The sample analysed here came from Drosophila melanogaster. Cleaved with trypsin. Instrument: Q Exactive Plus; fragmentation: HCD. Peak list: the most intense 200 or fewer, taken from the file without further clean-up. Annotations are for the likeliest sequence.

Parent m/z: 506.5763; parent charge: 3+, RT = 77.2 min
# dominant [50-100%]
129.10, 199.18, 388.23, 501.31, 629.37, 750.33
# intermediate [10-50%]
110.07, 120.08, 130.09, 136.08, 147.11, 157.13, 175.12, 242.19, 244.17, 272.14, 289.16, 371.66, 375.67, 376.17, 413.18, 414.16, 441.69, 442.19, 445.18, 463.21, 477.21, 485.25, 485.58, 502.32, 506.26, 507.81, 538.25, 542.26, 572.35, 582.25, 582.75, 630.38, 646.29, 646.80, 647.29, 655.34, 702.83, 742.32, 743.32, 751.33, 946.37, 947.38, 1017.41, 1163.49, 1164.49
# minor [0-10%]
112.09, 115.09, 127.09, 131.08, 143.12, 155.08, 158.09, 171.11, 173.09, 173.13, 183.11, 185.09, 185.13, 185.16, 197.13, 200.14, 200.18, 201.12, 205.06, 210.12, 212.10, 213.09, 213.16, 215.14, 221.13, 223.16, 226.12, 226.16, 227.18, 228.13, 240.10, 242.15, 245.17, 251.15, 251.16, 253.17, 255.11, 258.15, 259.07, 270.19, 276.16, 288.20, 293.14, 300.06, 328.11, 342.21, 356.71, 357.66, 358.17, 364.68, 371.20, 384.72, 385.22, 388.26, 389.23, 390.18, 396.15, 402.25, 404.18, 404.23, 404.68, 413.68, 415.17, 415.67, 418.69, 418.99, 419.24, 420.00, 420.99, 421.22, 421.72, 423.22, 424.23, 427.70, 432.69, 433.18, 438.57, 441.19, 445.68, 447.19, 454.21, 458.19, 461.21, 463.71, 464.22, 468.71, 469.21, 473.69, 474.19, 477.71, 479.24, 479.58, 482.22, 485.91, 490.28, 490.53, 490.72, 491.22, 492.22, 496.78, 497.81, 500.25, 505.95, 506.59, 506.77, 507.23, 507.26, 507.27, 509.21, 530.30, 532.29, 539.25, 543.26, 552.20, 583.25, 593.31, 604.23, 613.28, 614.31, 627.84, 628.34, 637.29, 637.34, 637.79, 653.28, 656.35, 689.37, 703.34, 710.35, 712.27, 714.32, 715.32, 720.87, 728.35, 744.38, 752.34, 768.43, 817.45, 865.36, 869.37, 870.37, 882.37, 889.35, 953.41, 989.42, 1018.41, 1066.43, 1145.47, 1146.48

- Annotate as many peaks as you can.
  175.12 y1 | 289.16 y2 | 388.23 y3 | 501.31 y4 | 251.16 y4^2+ | 572.35 y5 | 629.37 y6 | 270.19 b2 | 385.22 b3 | 613.28 b4 | 742.32 b5 | 371.66 b5^2+ | 889.35 b6 | 445.18 b6^2+ | 946.37 b7 | 473.69 b7^2+ | 1017.41 b8 | 509.21 b8^2+ | 158.09 y1-17 | 272.14 y2-17 | 371.20 y3-17 | 253.17 b2-17 | 127.09 b2-17^2+ | 882.37 b7-64 | 953.41 b8-64 | 714.32 a5 | 989.42 a8 | 485.25 prec-64^3+ | 242.15 int GAI | 112.09 imm. R-17 | 389.23 y3 iso1 | 445.68 b6^2+ iso1 | 474.19 b7^2+ iso1 | 485.58 prec-64^3+ iso1 | 485.91 prec-64^3+ iso2 | 502.32 y4 iso1 | 630.38 y6 iso1 | 715.32 a5 iso1 | 743.32 b5 iso1 | 947.38 b7 iso1 | 1018.41 b8 iso1

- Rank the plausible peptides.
  - LRDC(nem)EM(ox)GAIVNR 0.99
Likely also present: IIKPGGSDPDDFEK, 3+, precursor 506.59. Ions: 147.11 y1 | 227.18 b2 | 276.16 y2 | 423.22 y3 | 538.25 y4 | 653.28 y5 | 750.33 y6 | 768.43 b8 | 865.36 y7 | 1066.43 y10 | 1163.49 y11